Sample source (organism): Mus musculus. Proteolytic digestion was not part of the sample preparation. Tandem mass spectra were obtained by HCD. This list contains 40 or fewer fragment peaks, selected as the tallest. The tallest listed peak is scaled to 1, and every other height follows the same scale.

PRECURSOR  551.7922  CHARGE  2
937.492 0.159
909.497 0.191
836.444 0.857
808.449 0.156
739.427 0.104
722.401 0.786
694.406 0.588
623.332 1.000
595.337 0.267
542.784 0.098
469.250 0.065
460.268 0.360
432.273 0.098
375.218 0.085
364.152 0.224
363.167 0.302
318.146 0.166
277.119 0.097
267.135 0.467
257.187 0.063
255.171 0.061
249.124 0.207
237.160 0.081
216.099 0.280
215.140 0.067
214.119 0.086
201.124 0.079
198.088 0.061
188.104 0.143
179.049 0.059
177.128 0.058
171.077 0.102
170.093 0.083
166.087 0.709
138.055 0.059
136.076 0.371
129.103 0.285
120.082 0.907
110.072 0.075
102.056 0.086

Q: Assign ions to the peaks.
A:
  166.087 y1
  267.135 y2
  460.268 b4
  623.332 b5
  722.401 b6
  836.444 b7
  937.492 b8
  469.250 b8^2
  249.124 y2-18
  363.167 y3-18
  364.152 y3-17
  432.273 a4
  595.337 a5
  694.406 a6
  808.449 a7
  909.497 a8
  542.784 parent-18^2
  188.104 internal NT-28
  198.088 internal NT-18
  214.119 internal VN
  216.099 internal NT
  120.082 F immonium
  136.076 Y immonium

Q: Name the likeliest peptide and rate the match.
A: RVGFYVNTF 99%

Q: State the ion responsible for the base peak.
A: You are looking at b5 at m/z 623.332, which corresponds to the first 5 residues (RVGFY), charge 1+.

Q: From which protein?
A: Amphiphysin (Amph, Q7TQF7), residues 198 to 206 (not unique: other genes encoding it, 2).

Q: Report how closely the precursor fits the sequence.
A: Calculated m/z 551.7876 implies an error of +8.3 ppm.

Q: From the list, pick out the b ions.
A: b4, b5, b6, b7 and b8.